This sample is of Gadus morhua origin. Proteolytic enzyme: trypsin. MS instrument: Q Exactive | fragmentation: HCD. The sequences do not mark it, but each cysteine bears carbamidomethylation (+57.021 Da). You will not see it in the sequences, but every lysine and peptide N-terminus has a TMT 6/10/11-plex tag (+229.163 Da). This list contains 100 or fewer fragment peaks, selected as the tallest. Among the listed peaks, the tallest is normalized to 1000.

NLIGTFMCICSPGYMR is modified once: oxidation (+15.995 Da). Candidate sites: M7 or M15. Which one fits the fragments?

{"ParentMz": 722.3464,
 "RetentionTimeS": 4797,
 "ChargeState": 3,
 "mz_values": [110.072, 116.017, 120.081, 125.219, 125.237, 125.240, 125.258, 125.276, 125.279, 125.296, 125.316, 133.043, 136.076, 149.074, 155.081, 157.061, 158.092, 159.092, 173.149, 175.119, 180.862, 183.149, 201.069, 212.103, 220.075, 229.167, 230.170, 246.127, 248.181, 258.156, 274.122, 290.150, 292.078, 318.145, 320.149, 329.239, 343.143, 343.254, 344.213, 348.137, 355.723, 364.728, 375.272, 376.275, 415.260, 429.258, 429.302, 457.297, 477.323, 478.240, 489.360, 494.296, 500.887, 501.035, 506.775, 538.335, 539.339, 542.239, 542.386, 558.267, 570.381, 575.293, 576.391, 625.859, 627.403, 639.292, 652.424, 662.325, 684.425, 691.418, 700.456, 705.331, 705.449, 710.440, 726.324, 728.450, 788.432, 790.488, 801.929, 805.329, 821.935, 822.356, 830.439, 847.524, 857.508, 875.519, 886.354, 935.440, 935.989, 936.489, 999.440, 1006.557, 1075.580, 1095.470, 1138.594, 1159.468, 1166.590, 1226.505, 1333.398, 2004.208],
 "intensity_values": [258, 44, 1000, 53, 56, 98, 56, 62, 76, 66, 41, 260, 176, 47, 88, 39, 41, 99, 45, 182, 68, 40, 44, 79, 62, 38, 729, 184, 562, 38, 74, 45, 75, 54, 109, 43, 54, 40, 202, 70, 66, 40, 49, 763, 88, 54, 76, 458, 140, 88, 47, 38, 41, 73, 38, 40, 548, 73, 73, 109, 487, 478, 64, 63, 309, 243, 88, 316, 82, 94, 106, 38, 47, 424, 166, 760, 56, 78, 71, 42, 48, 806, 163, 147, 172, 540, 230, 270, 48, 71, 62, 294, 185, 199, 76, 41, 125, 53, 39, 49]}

The modification is assigned to M15: NLIGTFMCICSPGYM[Oxidation]R. Ion(s) y5+ at 639.292, y7+ at 886.354 and b7+ at 1006.557: match for M15, no match for M7.

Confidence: 99%
Annotated peaks:
| m/z | ion |
|---|---|
| 120.081 | imm(F) |
| 133.043 | imm(C(cam)) |
| 136.076 | imm(Y) |
| 158.092 | y1-NH3+ |
| 175.119 | y1+ |
| 230.170 | tag ion |
| 258.156 | y2-CH4SO+ |
| 318.145 | internal PGY |
| 320.149 | y5++ |
| 344.213 | b1+ |
| 429.302 | a2+ |
| 457.297 | b2+ |
| 478.240 | y4-CH4SO+ |
| 542.239 | y4+ |
| 542.386 | a3+ |
| 570.381 | b3+ |
| 575.293 | y5-CH4SO+ |
| 627.403 | b4+ |
| 639.292 | y5+ |
| 662.325 | y6-CH4SO+ |
| 700.456 | a5+ |
| 710.440 | b5-H2O+ |
| 726.324 | y6+ |
| 728.450 | b5+ |
| 822.356 | y7-CH4SO+ |
| 847.524 | a6+ |
| 857.508 | b6-H2O+ |
| 875.519 | b6+ |
| 886.354 | y7+ |
| 935.440 | y8-CH4SO+ |
| 999.440 | y8+ |
| 1006.557 | b7+ |
| 1095.470 | y9-CH4SO+ |
| 1138.594 | a8+ |
| 1159.468 | y9+ |
| 1166.590 | b8+ |
| 1226.505 | y10-CH4SO+ |